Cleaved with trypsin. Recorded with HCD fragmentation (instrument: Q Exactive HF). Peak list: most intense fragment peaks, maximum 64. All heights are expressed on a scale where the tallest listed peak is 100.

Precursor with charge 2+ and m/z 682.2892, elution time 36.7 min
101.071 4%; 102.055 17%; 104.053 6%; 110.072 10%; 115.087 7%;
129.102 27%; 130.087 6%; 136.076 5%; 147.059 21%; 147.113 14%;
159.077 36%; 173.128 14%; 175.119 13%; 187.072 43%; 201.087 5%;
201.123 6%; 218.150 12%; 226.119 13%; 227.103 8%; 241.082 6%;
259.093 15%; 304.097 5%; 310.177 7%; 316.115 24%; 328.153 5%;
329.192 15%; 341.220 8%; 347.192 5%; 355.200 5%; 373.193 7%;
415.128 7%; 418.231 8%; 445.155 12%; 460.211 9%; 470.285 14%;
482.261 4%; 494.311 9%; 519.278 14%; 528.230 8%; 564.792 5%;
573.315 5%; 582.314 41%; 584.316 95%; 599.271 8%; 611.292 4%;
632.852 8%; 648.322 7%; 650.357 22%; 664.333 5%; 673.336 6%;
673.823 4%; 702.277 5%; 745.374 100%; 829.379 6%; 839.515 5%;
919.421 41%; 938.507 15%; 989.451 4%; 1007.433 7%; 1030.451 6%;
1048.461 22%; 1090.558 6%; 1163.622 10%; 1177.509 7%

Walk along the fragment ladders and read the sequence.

Charge 2+ and m/z 682.2892 put the neutral mass of the precursor at 1362.564 Da.

y ions read from the C-terminal end; the starting point is water plus a proton (19.018):
y1 147.113: +128.095 = K
y2 218.150: +71.037 = A
y3 347.192: +129.042 = E
y4 418.231: +71.039 = A
y5 519.278: +101.047 = T
y6 648.322: +129.044 = E
y7 745.374: +97.052 = P
y ion 919.421: +174.047 = perhaps S + S
y ion 1048.461: +129.040 = E
y ion 1177.509: +129.048 = E
MH+ minus the last y ion: 186.06 = a gap consistent with W, or A + D, or E + G

From a start of one proton (1.007), the b ions read from the N-terminal end:
b ion 187.072: +186.065 = a gap consistent with W, or A + D, or E + G
b ion 316.115: +129.043 = E
b ion 445.155: +129.040 = E

These steps get as far as (186.065 Da)EE(174.047 Da)PETAEAK, leaving the gaps open.

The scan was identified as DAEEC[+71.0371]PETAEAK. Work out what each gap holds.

DA accounts for the 186.065 gap (calc. 186.064).
C[+71.0371] accounts for the 174.047 gap (calc. 174.046).
Total: 1362.561 Da calculated, 1362.564 Da from the precursor.

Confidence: 0.90
Annotated peaks:
102.06: immonium E
129.10: y1-H2O
130.09: y1-NH3
147.11: y1
159.08: a2
187.07: b2
201.09: internal AE
201.12: y2-NH3
218.15: y2
227.10: internal PE
241.08: internal EE-H2O
259.09: internal EE
304.10: internal EC[+71.0371]
316.12: b3
328.15: internal PET
347.19: y3
373.19: y7²⁺
418.23: y4
445.16: b4
460.21: y8²⁺
519.28: y5
528.23: internal PETAE
599.27: internal PETAEA
648.32: y6
745.37: y7
919.42: y8
1030.45: y9-H2O
1048.46: y9
1177.51: y10